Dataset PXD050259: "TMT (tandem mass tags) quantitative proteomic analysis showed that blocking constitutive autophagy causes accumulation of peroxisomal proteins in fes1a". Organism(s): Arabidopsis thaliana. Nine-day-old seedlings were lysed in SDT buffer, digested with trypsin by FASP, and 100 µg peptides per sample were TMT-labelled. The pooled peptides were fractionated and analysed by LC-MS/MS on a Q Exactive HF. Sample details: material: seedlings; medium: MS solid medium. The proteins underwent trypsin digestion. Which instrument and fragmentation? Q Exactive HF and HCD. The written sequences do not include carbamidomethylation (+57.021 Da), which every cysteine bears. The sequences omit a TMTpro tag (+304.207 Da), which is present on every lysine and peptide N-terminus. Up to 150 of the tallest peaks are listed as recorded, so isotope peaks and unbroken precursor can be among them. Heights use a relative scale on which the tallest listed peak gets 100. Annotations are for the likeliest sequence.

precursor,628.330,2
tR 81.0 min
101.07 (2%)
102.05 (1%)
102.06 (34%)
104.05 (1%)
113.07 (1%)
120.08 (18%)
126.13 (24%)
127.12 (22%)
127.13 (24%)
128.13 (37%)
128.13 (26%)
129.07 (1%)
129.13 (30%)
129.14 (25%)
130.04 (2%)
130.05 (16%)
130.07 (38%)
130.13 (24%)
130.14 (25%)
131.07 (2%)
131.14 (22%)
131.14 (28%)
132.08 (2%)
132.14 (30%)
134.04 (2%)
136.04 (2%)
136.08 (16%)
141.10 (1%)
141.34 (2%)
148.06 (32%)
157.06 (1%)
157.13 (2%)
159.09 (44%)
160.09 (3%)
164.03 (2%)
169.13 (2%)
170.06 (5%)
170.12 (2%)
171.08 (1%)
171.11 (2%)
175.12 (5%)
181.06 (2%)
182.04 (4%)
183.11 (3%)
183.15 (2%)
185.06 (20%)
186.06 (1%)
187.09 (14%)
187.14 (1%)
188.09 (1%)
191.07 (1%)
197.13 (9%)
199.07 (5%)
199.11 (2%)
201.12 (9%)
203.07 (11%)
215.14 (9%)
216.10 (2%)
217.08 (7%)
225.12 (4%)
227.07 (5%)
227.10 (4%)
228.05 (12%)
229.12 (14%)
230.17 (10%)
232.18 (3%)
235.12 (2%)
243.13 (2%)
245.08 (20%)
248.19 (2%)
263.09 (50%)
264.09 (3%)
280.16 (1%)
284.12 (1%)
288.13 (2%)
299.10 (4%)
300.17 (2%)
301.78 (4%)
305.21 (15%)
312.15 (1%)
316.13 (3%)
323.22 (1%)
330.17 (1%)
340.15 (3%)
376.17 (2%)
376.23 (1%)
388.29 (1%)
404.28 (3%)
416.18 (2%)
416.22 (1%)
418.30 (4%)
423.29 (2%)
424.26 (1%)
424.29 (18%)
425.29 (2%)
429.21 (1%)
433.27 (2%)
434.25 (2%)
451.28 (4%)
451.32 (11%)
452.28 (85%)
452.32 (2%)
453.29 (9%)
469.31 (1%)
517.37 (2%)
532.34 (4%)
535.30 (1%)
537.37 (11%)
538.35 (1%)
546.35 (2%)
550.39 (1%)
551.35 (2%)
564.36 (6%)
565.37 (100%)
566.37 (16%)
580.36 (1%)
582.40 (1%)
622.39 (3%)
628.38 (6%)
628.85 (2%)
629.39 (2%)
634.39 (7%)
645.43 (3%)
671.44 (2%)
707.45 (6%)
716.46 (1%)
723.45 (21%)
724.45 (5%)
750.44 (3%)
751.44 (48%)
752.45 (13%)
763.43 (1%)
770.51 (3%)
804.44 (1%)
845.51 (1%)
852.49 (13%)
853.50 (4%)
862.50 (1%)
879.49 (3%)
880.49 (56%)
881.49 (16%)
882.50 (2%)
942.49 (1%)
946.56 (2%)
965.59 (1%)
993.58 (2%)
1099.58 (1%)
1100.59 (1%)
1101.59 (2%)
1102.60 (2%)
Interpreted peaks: 148.06: y_1 | 263.09: y_2 | 376.17: y_3 | 452.28: b_1 | 565.37: b_2 | 751.44: b_3 | 880.49: b_4 | 993.58: b_5 | 130.05: y_1-H2O | 245.08: y_2-H2O | 424.29: a_1 | 537.37: a_2 | 723.45: a_3 | 852.49: a_4 | 201.12: internal ID-CO | 215.14: internal EI-CO | 225.12: internal EI-H2O | 229.12: internal ID | 243.13: internal EI | 288.13: internal WE-CO | 300.17: internal LW | 316.13: internal WE | 429.21: internal LWE | 102.06: immonium E | 120.08: immonium F | 159.09: immonium W | 305.21: cleaved tag | 126.13: reporter | 127.12: reporter | 127.13: reporter | 128.13: reporter | 128.13: reporter | 129.13: reporter | 129.14: reporter | 130.13: reporter | 130.14: reporter | 131.14: reporter | 131.14: reporter | 132.14: reporter | 160.09: immonium W isotope | 264.09: y_2 isotope | 425.29: a_1 isotope | 453.29: b_1 isotope | 566.37: b_2 isotope | 724.45: a_3 isotope | 752.45: b_3 isotope | 853.50: a_4 isotope | 881.49: b_4 isotope
Ranking:
- FLWEIDE 0.98
Modified residues: only the fixed ones | Bonds covered: 6 of 6 | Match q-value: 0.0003 | Measured neutral mass: 1254.645 Da | Order not fixed by the main ion series: none